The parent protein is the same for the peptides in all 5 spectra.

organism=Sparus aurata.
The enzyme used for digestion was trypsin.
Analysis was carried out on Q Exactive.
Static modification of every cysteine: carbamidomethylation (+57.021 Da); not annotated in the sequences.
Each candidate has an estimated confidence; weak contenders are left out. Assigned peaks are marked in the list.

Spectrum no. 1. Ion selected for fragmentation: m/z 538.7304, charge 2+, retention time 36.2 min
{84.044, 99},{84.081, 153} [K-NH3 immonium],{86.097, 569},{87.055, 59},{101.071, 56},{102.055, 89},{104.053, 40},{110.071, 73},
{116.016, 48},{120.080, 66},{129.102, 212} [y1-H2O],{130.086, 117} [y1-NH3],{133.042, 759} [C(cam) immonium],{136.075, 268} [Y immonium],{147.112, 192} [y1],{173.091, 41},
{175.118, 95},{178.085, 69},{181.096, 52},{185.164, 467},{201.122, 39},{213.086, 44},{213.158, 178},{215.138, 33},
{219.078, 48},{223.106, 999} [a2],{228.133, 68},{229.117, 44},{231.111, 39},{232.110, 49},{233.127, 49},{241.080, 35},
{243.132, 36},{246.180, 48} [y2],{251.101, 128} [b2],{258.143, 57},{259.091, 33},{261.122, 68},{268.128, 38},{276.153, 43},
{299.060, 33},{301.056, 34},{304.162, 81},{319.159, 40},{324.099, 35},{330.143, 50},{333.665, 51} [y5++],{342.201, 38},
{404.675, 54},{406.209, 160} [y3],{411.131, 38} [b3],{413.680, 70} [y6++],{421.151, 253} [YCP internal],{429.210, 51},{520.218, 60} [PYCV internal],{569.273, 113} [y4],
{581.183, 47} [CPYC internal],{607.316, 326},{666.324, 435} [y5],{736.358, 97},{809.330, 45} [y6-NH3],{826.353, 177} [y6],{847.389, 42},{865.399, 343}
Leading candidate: SYCPYCVK (prob. 99%)
Apparently also in the isolation window: LVEEPYTAR, 2+, precursor 539.28. Ions: y1 175.12, b2 213.16, b3 342.20, y5 607.32, y6 736.36, y7 865.40

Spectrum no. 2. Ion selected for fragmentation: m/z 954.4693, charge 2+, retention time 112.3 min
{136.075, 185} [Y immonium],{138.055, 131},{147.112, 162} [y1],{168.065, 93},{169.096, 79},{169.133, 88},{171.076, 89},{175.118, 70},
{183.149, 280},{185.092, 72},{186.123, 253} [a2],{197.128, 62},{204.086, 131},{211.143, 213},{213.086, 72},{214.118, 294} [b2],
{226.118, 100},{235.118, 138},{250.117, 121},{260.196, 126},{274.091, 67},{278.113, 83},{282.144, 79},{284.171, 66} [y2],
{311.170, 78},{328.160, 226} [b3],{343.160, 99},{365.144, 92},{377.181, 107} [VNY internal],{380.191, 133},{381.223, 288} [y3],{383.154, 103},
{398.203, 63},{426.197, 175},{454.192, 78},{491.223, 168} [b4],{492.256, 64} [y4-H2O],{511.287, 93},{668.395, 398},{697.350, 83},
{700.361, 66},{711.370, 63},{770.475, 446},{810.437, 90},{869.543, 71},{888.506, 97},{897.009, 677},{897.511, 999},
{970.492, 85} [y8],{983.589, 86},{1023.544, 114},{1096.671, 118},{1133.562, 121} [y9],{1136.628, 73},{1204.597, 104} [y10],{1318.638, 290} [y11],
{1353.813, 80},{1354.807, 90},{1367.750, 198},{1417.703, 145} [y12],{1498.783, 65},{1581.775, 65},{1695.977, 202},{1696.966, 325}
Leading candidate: NVNYVNAYAEFIEPHK (prob. 99%)
Apparently also in the isolation window: IPPSSAGTVLNVPAGATILK, 2+, precursor 953.55. Ions: b2 211.14, y2 260.20, b8 711.37, y8 770.48, b9 810.44, y9 869.54, y10 983.59, y11 1096.67, b12 1136.63, y14 1353.81

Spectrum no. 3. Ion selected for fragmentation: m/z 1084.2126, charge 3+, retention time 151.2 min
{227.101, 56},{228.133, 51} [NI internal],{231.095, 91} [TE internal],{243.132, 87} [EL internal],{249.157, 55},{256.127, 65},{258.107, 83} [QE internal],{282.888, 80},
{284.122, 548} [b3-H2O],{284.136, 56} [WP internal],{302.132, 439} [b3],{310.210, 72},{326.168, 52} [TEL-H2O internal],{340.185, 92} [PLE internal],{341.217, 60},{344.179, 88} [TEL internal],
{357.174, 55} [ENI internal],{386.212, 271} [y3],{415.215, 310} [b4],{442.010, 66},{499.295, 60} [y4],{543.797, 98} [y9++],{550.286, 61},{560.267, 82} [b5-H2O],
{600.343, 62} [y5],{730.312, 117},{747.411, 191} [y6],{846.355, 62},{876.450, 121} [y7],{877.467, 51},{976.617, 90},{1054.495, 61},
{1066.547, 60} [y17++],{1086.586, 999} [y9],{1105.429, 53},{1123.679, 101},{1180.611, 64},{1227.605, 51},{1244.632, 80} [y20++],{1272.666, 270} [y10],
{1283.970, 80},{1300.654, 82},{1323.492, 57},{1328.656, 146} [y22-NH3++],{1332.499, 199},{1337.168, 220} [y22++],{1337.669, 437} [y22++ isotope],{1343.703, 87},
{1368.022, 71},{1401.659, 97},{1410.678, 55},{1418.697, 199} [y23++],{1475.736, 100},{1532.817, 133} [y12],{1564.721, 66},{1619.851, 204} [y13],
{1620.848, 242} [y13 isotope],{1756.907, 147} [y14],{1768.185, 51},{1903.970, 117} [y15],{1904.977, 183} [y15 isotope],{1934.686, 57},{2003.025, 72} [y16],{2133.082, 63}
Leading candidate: ATELYGQENIEVFHSLFWPLEFTLPNR (prob. 99%)

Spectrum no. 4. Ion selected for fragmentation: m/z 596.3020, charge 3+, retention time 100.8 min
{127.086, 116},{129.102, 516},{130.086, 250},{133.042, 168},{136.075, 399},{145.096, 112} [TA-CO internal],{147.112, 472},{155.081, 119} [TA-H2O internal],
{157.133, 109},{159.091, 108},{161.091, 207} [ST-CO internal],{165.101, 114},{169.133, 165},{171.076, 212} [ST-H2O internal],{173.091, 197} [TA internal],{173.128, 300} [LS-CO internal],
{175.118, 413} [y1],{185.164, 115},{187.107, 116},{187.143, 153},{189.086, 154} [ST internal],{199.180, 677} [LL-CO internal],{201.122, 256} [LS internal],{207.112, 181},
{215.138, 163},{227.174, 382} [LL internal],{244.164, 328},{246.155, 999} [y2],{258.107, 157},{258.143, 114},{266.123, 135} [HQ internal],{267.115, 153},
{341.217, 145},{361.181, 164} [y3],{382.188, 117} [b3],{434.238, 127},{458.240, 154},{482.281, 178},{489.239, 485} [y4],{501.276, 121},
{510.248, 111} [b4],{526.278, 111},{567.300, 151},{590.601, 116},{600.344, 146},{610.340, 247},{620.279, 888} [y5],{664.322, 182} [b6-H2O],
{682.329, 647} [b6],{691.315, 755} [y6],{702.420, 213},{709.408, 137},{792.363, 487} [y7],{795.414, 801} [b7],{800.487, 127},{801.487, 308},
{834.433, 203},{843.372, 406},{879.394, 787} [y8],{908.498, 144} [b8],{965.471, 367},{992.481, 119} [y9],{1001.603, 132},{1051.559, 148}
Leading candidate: LMHQTALLSTAMQDAR (prob. 99%)

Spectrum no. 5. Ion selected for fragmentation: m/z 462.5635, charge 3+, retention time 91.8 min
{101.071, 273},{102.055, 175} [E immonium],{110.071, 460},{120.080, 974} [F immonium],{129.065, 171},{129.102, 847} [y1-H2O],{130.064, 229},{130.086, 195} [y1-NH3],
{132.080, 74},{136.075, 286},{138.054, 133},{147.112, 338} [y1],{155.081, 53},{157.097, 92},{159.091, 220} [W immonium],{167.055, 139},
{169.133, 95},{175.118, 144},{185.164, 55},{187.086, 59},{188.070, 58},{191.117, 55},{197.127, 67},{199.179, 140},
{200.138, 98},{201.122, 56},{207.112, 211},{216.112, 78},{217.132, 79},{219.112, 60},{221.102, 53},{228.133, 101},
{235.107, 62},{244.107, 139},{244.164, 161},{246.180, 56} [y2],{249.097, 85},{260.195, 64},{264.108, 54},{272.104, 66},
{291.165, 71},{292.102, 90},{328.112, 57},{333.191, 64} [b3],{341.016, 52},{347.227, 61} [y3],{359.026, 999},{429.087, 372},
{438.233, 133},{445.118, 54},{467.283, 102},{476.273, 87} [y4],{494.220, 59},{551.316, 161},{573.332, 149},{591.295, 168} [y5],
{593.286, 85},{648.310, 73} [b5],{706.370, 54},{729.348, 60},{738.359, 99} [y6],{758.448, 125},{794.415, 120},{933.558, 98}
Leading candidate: KFGWEFDETVK (prob. 99%)

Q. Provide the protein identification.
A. thioredoxin-disulfide reductase (NADPH) (TXNRD3, A0A671UZH0).

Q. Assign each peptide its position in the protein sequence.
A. SYCPYCVK (46-53), LMHQTALLSTAMQDAR (185-200), KFGWEFDETVK (201-211), NVNYVNAYAEFIEPHK (240-255), ATELYGQENIEVFHSLFWPLEFTLPNR (506-532).

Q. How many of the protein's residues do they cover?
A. A total of 78 of 608 residues (13%).